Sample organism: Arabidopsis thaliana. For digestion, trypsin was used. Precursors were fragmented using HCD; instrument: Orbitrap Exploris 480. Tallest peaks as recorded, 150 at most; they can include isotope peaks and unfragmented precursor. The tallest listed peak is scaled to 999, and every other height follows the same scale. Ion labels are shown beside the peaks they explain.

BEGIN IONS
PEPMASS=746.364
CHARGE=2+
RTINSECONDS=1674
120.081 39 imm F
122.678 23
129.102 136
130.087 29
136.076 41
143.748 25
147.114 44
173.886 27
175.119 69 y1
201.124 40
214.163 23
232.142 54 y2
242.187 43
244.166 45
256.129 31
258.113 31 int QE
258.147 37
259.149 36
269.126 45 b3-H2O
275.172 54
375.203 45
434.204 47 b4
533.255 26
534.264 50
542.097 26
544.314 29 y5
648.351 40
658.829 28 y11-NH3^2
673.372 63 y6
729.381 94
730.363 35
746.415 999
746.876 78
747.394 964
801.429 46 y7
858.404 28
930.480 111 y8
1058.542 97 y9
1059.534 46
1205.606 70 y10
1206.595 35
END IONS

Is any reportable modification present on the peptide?
No, none.

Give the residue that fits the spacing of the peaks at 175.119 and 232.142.
Delta = 57.023; match: glycine (G) (residue mass 57.021).

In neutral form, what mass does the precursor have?
A neutral mass of 1490.713 Da follows from (m/z − 1.00728) × 2.

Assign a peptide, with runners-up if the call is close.
ASQFQEQELAQGR (confidence 99%)

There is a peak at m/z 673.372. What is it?
Ion: y6. m/z: 673.372. Corresponds to the last 6 residues (ELAQGR), charge 1+.